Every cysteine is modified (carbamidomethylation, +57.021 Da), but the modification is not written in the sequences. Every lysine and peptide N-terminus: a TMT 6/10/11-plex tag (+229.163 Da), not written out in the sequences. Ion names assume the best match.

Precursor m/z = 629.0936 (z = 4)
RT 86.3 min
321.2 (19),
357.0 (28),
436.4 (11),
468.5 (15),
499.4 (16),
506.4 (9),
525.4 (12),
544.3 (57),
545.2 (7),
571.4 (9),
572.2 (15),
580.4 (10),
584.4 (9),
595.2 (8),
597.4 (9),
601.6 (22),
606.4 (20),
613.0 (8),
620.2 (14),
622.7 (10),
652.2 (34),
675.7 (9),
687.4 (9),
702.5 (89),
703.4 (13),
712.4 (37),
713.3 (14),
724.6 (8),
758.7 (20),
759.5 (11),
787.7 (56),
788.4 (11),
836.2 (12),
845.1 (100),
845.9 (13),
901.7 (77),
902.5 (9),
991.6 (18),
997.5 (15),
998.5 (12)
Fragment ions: 436.4 = y5++, 506.4 = y11+++, 525.4 = y12+++, 544.3 = b3+, 545.2 = b3+ isotope, 597.4 = b10-H2O++, 601.6 = y14+++, 606.4 = b10++, 652.2 = y9++, 702.5 = y10++, 712.4 = b5+, 713.3 = b5+ isotope, 787.7 = y12++, 845.1 = y13++, 901.7 = y14++, 991.6 = b17++, 997.5 = b8+, 998.5 = b8+ isotope
Proposed peptide: SLNPALDGLTCGLTSHDKR
Certainty: 0.99
Chemical formula: C101[13C]8H183N29[15N]2O34S
Monoisotopic mass: 2512.3474 Da
Intensity explained: 68%
Protein match: WD repeat-containing protein 47 (WDR47, O94967)
Residues: 312-330
Organism: Homo sapiens
Observed mass: 2512.345 Da
Stretches of unproven order: S1-N3, P4-A5, C11-T14, S15-D17, K18-R19

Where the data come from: The sample is from Homo sapiens. Peptides were generated by digestion with trypsin. Which instrument and fragmentation? Orbitrap Fusion Lumos and CID. Fragment tolerance: 0.5 m/z.